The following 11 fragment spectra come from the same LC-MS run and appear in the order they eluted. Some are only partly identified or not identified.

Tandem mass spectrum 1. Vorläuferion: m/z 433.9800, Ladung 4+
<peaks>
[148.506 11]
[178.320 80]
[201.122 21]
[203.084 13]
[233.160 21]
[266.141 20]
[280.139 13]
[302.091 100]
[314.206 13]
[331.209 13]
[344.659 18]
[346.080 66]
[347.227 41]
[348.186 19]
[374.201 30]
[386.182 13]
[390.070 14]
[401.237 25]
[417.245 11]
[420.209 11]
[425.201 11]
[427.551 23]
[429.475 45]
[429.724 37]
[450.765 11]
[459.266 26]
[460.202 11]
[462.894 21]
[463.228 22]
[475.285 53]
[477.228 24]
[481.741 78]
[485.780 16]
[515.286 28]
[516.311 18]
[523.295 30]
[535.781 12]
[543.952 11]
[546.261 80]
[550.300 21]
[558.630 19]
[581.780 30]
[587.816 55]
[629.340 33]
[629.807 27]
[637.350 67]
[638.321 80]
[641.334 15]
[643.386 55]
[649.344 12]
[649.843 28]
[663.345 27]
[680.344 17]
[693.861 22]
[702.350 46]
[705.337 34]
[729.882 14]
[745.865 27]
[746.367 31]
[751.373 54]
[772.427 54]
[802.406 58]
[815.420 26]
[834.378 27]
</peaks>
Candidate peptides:
1. SKDEVEEKEAIQSLK (high)
Calculated monoisotopic mass: 1731.8891 Da
Ions assigned: 347.227 is y3; 475.285 is y4; 523.295 is y9^2+; 587.816 is y10^2+; 637.350 is y11^2+; 331.209 is z3; 459.266 is z4; 643.386 is z6; 772.427 is z7; 450.765 is z8^2+; 515.286 is z9^2+; 629.340 is z11^2+; 693.861 is z12^2+; 751.373 is z13^2+; 815.420 is z14^2+; 543.952 is z14^3+; 460.202 is b4; 280.139 is b5^2+; 344.659 is b6^2+; 629.807 is b11^2+; 420.209 is b11^3+; 462.894 is b12^3+; 233.160 is c2; 348.186 is c3; 477.228 is c4; 705.337 is c6; 834.378 is c7; 481.741 is c8^2+; 546.261 is c9^2+; 581.780 is c10^2+; 638.321 is c11^2+; 702.350 is c12^2+; 745.865 is c13^2+; 802.406 is c14^2+; 429.475 is p-18^4+; 429.724 is p-17^4+; 201.122 is internal-SL; 463.228 is b12^3+ M+1; 746.367 is c13^2+ M+1

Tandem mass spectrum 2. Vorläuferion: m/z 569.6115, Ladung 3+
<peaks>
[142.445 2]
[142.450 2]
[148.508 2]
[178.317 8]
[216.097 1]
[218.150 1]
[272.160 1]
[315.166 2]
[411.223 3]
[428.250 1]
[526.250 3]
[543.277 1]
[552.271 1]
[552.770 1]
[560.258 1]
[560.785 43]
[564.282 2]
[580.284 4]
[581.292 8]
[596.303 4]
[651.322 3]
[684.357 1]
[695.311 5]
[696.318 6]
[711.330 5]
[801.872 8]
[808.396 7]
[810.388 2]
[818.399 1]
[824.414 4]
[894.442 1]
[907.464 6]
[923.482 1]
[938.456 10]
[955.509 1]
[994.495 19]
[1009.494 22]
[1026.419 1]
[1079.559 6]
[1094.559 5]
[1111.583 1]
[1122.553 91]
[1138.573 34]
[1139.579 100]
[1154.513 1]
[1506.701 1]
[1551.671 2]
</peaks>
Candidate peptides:
1. MPQLTQQSAQM(ox)TQAK (very low)
2. M(ox)PQLTQQSAQMTQAK (very low)
These differ only in where the modification sits.
Ions assigned (first sequence): 218.150 is y2; 1506.701 is c13; 560.258 is y10-17^2+; 810.388 is b7-17
Likely co-fragmented peptide: QSVLDSYQAK, charge 2, m/z 569.79; its peaks: 216.097 is b2; 315.166 is b3; 428.250 is b4; 543.277 is b5; 596.303 is y5; 711.330 is y6; 824.414 is y7; 923.482 is y8

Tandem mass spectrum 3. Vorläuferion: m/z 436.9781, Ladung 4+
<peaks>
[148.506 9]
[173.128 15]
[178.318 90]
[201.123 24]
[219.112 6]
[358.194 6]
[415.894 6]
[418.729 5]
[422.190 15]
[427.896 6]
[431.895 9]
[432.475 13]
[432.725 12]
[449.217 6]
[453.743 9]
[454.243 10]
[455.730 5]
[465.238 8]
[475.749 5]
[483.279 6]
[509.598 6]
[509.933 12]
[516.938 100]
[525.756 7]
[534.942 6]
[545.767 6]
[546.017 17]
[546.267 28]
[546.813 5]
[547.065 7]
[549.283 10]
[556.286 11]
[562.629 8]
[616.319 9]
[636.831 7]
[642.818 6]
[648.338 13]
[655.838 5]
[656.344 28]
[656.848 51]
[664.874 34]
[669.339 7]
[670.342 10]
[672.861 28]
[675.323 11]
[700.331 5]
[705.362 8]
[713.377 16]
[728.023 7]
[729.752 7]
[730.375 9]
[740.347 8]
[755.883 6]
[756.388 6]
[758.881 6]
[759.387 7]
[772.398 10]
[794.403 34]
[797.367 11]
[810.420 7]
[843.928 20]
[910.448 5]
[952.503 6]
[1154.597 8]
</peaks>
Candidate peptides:
1. AFTHEHGLALHLDGAR (high)
Calculated monoisotopic mass: 1743.8805 Da
Ions assigned: 483.279 is y9^2+; 509.598 is y14^3+; 418.729 is z8^2+; 636.831 is z12^2+; 705.362 is z13^2+; 755.883 is z14^2+; 219.112 is b2; 740.347 is c6; 797.367 is c7; 910.448 is c8; 455.730 is c8^2+; 616.319 is c11^2+; 672.861 is c12^2+; 730.375 is c13^2+; 758.881 is c14^2+; 794.403 is c15^2+; 432.475 is p-18^4+; 432.725 is p-17^4+; 756.388 is z14^2+ M+1; 759.387 is c14^2+ M+1

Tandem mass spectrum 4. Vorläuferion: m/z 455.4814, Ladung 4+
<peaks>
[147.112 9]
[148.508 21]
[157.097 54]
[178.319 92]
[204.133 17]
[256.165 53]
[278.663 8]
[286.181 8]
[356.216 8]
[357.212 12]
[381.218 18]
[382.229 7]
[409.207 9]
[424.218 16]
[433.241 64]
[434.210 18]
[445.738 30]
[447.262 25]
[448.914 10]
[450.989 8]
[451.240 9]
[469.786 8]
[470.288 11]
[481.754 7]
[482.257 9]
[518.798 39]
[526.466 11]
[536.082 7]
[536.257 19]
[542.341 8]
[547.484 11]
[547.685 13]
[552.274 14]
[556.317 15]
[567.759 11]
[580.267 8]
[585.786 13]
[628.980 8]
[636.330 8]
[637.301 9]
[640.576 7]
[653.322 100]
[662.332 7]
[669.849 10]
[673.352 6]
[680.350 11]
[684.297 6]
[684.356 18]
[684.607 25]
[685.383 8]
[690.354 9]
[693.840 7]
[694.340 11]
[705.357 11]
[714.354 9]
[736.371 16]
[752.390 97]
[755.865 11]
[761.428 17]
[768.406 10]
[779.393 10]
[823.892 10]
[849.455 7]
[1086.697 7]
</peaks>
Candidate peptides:
1. RHADLASC(cam)LESLGHPR (fairly high)
Calculated monoisotopic mass: 1817.8955 Da
Ions assigned: 779.393 is z7; 662.332 is z12^2+; 823.892 is z15^2+; 382.229 is c3; 768.406 is c7; 585.786 is c10^2+; 714.354 is c13^2+; 451.240 is z4+1

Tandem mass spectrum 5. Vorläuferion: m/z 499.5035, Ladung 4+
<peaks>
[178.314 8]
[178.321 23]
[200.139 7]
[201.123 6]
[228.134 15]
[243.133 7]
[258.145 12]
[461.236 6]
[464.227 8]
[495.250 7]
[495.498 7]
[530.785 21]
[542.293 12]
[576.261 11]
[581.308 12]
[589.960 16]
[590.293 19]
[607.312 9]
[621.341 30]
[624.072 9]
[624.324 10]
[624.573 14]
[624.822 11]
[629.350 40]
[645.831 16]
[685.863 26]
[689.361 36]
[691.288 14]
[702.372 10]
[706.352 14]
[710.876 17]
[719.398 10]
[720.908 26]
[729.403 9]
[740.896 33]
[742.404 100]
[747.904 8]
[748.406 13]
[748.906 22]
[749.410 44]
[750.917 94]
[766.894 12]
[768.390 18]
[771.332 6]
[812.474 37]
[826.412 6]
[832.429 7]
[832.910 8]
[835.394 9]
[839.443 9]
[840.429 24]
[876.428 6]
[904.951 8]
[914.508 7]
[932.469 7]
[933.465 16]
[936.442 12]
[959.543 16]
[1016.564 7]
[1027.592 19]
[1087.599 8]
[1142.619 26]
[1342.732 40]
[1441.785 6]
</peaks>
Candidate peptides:
1. NLSEDDKLKTELEFEGK (high)
Calculated monoisotopic mass: 1993.9844 Da
Ions assigned: 589.960 is y15^3+; 464.227 is z4; 706.352 is z6; 835.394 is z7; 936.442 is z8; 710.876 is z12^2+; 768.390 is z13^2+; 832.910 is z14^2+; 876.428 is z15^2+; 228.134 is b2; 461.236 is c4; 576.261 is c5; 691.288 is c6; 932.469 is c8; 530.785 is c9^2+; 581.308 is c10^2+; 645.831 is c11^2+; 702.372 is c12^2+; 766.894 is c13^2+; 840.429 is c14^2+; 904.951 is c15^2+; 933.465 is c16^2+; 200.139 is a2; 495.250 is p-17^4+; 495.498 is p-17^4+ M+1; 590.293 is y15^3+ M+1

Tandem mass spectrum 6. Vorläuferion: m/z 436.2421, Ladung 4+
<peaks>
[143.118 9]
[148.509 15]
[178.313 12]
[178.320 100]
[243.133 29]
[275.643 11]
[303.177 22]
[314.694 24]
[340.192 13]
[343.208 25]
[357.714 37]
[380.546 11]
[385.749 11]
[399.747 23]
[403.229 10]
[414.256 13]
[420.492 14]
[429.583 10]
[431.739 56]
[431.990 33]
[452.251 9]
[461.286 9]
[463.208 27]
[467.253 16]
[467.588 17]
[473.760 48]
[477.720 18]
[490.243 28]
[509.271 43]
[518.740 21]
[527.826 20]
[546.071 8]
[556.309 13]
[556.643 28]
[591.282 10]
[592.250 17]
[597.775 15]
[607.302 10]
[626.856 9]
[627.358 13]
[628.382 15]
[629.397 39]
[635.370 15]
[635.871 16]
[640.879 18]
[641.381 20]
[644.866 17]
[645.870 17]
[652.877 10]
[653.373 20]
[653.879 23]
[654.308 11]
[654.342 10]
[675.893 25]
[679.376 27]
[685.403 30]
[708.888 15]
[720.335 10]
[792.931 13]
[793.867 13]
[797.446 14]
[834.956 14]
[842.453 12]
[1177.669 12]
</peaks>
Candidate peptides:
1. ERC(cam)ELLKLPLM(ox)APR (high)
Calculated monoisotopic mass: 1740.9379 Da
Ions assigned: 343.208 is y3; 490.243 is y4; 527.826 is y9^2+; 797.446 is z7; 640.879 is z11^2+; 380.546 is b9^3+; 626.856 is b10^2+; 467.253 is b11^3+; 303.177 is c2; 463.208 is c3; 592.250 is c4; 473.760 is c7^2+; 635.370 is c10^2+; 708.888 is c11^2+; 792.931 is c13^2+; 431.739 is p-18^4+; 431.990 is p-18^4+ M+1; 467.588 is b11^3+ M+1; 627.358 is b10^2+ M+1; 635.871 is c10^2+ M+1; 641.381 is z11^2+ M+1

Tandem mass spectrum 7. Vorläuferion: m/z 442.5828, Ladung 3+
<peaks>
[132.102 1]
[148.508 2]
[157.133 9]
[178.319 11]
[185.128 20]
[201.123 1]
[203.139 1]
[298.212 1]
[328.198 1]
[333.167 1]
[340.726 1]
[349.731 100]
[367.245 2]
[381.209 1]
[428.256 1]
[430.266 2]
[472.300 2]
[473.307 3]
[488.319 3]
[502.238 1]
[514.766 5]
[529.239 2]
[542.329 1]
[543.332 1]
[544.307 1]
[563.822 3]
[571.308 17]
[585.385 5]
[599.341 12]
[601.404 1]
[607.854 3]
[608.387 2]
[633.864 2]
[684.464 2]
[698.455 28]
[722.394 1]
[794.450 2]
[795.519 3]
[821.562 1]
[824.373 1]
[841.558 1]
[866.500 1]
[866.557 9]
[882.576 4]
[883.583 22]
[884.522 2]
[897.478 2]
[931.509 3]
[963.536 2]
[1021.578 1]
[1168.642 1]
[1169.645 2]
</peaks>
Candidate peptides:
1. ALIDNQVIHFR (high)
Calculated monoisotopic mass: 1324.7252 Da
Ions assigned: 514.766 is y8^2+; 571.308 is y9^2+; 381.209 is y9^3+; 897.478 is z7; 185.128 is b2; 298.212 is b3; 430.266 is c4; 544.307 is c5; 884.522 is c8; 1021.578 is c9; 1168.642 is c10; 157.133 is a2; 1169.645 is c10 M+1

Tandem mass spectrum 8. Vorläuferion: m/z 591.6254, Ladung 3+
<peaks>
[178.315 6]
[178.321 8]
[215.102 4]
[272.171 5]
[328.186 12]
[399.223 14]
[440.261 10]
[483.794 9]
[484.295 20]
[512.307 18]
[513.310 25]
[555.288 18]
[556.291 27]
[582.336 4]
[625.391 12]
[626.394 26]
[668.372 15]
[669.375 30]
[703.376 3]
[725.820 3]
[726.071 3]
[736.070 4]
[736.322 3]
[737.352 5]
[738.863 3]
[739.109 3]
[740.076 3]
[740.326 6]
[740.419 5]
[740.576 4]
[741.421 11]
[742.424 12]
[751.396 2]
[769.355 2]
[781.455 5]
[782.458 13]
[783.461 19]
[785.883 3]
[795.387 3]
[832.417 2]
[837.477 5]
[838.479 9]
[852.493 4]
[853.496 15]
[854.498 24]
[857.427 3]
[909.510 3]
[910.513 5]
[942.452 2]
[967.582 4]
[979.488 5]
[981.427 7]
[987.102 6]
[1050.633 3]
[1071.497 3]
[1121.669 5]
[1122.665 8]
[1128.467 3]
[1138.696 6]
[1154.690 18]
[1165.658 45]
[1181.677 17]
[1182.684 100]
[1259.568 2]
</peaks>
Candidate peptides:
1. WLLTGDEFDAHEALR (fairly high)
Calculated monoisotopic mass: 1771.8529 Da
Ions assigned: 1259.568 is y11; 737.352 is y13^2+; 795.387 is z7; 942.452 is z8; 1071.497 is z9; 785.883 is z14^2+; 703.376 is c6; 832.417 is c7; 979.488 is c8
Likely co-fragmented peptide: DVIAILDPAPR, charge 2, m/z 590.34; its peaks: 215.102 is b2; 272.171 is y2; 328.186 is b3; 399.223 is b4; 440.261 is y4; 512.307 is b5; 555.288 is y5; 625.391 is b6; 668.372 is y6; 740.419 is b7; 781.455 is y7; 837.477 is b8; 852.493 is y8

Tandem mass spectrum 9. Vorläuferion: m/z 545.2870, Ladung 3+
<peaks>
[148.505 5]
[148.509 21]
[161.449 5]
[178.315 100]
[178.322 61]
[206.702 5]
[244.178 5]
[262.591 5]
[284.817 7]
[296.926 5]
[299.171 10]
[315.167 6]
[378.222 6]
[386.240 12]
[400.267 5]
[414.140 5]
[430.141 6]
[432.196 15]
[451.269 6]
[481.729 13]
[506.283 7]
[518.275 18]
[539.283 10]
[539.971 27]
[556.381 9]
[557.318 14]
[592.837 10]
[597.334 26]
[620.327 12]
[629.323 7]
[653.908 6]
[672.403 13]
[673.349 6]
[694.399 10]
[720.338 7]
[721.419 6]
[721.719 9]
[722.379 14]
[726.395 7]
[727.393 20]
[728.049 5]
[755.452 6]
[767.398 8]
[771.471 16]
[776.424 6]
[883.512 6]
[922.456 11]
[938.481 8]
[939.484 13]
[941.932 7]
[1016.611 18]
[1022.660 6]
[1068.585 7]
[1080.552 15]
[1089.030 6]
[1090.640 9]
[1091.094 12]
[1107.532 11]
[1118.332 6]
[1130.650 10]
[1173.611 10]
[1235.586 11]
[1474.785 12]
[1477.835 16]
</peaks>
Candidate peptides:
1. QFWSWQVQQGVLK (fairly high)
Calculated monoisotopic mass: 1632.8413 Da
Ions assigned: 672.403 is y6; 771.471 is y7; 386.240 is y7^2+; 244.178 is z2; 400.267 is z4; 755.452 is z7; 883.512 is z8; 1107.532 is c8; 1235.586 is c9; 1068.585 is y9-17; 539.283 is p-18^3+

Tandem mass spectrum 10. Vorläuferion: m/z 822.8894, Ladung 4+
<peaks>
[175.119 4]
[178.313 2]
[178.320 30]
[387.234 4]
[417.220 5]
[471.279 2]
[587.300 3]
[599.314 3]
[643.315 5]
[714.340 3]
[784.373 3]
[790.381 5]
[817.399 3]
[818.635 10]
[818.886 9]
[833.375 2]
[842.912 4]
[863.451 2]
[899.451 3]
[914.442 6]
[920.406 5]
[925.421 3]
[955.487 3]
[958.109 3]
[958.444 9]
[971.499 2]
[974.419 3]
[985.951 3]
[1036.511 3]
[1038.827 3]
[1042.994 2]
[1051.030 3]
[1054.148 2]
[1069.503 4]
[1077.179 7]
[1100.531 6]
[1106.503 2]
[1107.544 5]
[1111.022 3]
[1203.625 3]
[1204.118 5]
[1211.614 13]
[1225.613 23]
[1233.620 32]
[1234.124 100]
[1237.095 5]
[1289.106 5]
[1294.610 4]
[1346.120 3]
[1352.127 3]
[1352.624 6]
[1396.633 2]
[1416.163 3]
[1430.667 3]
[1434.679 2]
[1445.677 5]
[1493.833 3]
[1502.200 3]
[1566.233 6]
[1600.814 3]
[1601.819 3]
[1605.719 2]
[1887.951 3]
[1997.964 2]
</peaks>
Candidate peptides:
1. LNAADPDFAHHLDHLLSWESVSDDSVNQR (high)
Calculated monoisotopic mass: 3287.5232 Da
Ions assigned: 175.119 is y1; 417.220 is y3; 833.375 is y7; 920.406 is y8; 1106.503 is y10; 587.300 is z5; 1605.719 is z14; 985.951 is z17^2+; 1111.022 is z19^2+; 1346.120 is z23^2+; 790.381 is b21^3+; 958.109 is b26^3+; 387.234 is c4; 599.314 is c6; 714.340 is c7; 1069.503 is c10; 1434.679 is c13; 842.912 is c15^2+; 899.451 is c16^2+; 1100.531 is c19^2+; 1237.095 is c22^2+; 1294.610 is c23^2+; 1352.127 is c24^2+; 1502.200 is c27^2+; 1566.233 is c28^2+; 818.635 is p-17^4+; 818.886 is p-17^4+ M+1; 958.444 is b26^3+ M+1; 1352.624 is c24^2+ M+1

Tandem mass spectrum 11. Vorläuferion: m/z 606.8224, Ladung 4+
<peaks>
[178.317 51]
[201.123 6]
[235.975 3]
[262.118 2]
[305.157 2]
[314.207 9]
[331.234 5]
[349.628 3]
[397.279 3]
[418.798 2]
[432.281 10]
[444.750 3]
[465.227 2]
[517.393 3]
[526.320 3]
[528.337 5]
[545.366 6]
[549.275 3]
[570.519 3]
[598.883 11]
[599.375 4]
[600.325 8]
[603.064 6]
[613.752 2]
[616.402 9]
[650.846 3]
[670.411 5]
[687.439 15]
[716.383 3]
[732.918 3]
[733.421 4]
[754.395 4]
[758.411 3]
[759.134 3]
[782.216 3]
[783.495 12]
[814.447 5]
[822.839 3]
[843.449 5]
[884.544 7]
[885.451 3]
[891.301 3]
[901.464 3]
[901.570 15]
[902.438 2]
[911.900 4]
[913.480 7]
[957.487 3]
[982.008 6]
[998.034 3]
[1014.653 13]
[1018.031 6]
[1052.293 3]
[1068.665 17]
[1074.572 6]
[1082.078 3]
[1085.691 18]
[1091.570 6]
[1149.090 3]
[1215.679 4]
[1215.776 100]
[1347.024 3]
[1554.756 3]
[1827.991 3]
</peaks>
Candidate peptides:
1. FNIAHGVSNALLLPYVMHWNK (fairly high)
Calculated monoisotopic mass: 2423.2572 Da
Ions assigned: 650.846 is y10^2+; 1082.078 is y19^2+; 913.480 is z16^2+; 982.008 is z17^2+; 716.383 is z19^3+; 754.395 is z20^3+; 262.118 is b2; 600.325 is c5; 843.449 is c8; 957.487 is c9; 732.918 is c14^2+; 814.447 is c15^2+; 998.034 is c18^2+; 733.421 is c14^2+ M+1

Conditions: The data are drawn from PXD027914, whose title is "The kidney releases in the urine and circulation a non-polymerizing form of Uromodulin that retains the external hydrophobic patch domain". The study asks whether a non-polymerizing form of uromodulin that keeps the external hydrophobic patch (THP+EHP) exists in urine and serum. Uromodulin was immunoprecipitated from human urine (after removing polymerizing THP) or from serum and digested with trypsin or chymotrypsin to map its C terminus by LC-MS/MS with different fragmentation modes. Experimental condition: organism: Homo sapiens; method: Orbitrap Fusion Lumos, trypsin digest, EThcD. The digestion used trypsin. Fragmentation by EThcD.